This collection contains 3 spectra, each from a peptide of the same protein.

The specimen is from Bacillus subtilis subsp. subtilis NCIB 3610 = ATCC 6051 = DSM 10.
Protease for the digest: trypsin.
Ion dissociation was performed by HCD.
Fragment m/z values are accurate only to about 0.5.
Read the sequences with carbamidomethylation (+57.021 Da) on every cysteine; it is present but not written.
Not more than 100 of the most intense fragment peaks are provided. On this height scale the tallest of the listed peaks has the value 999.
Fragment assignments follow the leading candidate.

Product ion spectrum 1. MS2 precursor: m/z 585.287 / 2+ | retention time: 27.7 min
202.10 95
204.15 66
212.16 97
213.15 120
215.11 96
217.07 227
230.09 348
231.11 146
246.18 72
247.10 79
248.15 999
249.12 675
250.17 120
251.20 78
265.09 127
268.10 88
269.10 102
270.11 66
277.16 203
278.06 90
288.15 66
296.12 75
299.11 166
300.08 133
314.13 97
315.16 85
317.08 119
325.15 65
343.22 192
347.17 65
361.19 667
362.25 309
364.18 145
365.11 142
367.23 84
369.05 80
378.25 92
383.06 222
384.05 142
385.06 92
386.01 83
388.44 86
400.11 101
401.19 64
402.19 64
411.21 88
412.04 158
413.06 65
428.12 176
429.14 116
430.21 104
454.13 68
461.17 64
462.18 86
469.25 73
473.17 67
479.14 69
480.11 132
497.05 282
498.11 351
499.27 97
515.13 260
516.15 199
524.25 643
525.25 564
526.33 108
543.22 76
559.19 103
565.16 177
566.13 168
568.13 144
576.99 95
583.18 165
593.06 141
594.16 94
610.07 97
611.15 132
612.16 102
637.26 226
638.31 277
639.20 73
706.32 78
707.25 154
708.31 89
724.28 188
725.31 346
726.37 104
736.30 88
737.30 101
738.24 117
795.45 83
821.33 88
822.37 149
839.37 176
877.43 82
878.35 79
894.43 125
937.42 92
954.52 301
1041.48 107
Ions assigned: y_2 = 248.15, y_3 = 361.19, y_4 = 524.25, y_2-H2O = 230.09, b_5-H2O = 515.13, b_2 = 217.07, y_5 = 637.26, y_3-H2O = 343.22, y_6 = 724.28, b_4-H2O = 428.12, b_3-H2O = 314.13, y_6-H2O = 706.32
Peptide call: ESDNSLYLTK
Match probability: 0.99

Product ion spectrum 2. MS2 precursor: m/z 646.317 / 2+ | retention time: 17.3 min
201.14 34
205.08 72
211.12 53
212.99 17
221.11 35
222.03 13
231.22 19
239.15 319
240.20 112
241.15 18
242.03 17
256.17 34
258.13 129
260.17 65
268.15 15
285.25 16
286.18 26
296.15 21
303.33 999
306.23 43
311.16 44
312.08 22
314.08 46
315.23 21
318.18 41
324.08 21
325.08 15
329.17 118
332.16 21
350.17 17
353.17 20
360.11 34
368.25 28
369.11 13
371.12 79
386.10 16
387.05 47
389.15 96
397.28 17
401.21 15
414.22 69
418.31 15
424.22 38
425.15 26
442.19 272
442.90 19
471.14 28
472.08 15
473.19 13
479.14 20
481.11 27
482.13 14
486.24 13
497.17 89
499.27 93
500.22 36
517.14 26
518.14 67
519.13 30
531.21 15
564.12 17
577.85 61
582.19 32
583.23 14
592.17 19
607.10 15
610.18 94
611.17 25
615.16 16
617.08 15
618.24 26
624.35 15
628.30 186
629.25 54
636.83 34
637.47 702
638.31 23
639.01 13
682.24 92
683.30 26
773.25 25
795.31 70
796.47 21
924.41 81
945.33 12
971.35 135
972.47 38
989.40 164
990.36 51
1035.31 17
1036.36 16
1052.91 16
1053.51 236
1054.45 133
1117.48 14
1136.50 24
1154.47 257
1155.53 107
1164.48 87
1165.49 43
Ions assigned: y_2 = 303.33, precursor-H2O^2 = 637.47, b_2 = 239.15, y_9 = 1154.47, y_8 = 1053.51, b_8 = 989.40, b_8-H2O = 971.35, y_8 13C = 1054.45, y_9 13C = 1155.53, y_6-H2O^2 = 389.15, b_5 = 610.18, y_5 = 682.24, b_4 = 497.17, y_7 = 924.41, y_6 = 795.31, y_9^2 = 577.85, a_2 = 211.12, b_8 13C = 990.36, b_8-H2O 13C = 972.47, b_2-H2O = 221.11, b_3 = 368.25, y_2-NH3 = 286.18, y_5 13C = 683.30, b_5 13C = 611.17, b_6 = 773.25, y_9-H2O = 1136.50, y_6 13C = 796.47, b_4-H2O = 479.14
Peptide call: HTEEIYTDKR
Match probability: 0.99

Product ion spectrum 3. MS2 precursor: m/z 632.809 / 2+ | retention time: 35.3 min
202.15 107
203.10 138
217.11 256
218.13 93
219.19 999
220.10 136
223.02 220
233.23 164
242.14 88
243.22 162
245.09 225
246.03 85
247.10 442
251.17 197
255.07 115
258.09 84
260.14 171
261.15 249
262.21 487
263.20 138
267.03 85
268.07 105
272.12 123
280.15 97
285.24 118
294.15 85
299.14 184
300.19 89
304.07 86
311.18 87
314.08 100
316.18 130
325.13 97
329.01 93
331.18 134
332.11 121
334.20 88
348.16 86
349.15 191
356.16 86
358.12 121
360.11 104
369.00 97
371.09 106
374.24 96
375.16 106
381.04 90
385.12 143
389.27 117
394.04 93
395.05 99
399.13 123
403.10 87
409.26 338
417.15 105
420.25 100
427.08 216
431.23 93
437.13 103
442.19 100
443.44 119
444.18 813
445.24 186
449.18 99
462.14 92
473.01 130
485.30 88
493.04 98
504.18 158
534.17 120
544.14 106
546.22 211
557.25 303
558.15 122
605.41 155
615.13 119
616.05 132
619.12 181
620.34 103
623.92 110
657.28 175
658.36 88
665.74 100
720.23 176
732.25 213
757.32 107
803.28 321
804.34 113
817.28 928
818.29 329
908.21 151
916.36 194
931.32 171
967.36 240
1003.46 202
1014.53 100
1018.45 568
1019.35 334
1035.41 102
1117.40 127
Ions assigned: b_4-H2O = 444.18, b_2 = 262.21, y_7 = 803.28, b_2-NH3 = 245.09, y_6 = 732.25, y_9 = 1003.46, y_8 = 916.36, b_3 = 349.15, b_4-H2O 13C = 445.24, y_5 = 619.12, y_2 = 260.14, y_4 = 504.18, y_10 = 1117.40, y_3 = 389.27, y_7 13C = 804.34, precursor-H2O^2 = 623.92, b_4 = 462.14, y_2-H2O = 242.14
Peptide call: M[Oxidation]NSLALDDELK
Match probability: 0.99

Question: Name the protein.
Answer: Stage VI sporulation protein D (spoVID, P37963).

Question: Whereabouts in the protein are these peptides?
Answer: HTEEIYTDKR (63-72), ESDNSLYLTK (501-510), MNSLALDDELK (550-560).

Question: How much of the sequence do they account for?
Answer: A total of 31 of 575 residues (5%).